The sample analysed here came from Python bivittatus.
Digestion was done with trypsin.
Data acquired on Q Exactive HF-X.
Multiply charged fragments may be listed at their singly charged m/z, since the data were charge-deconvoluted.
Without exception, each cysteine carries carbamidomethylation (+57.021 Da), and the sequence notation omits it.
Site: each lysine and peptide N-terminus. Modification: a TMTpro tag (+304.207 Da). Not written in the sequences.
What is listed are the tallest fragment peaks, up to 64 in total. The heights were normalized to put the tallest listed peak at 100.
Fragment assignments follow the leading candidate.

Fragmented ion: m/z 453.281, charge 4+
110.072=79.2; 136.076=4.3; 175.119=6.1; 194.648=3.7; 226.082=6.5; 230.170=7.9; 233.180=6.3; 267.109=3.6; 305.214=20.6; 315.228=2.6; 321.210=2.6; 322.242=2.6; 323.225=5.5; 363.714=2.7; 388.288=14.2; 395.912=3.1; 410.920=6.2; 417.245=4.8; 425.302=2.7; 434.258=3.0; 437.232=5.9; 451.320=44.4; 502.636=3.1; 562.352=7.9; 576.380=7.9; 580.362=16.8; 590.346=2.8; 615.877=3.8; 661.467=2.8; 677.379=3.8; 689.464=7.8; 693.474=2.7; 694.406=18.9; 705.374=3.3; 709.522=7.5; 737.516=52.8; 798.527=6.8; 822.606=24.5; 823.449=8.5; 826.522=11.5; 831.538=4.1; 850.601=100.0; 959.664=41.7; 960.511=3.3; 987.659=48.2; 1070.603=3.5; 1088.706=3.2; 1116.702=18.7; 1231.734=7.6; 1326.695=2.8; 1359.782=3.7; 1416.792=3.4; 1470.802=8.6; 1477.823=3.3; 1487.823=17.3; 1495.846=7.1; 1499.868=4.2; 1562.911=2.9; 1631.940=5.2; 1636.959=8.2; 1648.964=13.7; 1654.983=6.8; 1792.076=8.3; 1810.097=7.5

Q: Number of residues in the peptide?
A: It contains 7 residues.

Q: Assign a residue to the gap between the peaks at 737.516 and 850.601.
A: Measured gap 113.085 versus residue mass 113.084: a match to leucine or isoleucine (L/I).

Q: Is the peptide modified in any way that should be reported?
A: Nope.

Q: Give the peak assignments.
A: 451.32 y1; 580.36 y2; 694.41 y3; 823.45 y4; 960.51 y5; 737.52 b1; 850.60 b2; 987.66 b3; 1116.70 b4; 615.88 b5^2+; 410.92 b5^3+; 1359.78 b6; 562.35 y2-H2O; 677.38 y3-NH3; 709.52 a1; 822.61 a2; 959.66 a3; 1088.71 a4; 1810.10 p; 267.11 internal HE; 110.07 immonium H; 305.21 intact tag

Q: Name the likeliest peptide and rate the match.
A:
1. KIHENEK | confident, 99%

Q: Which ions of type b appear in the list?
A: b1, b2, b3, b4, b5 and b6.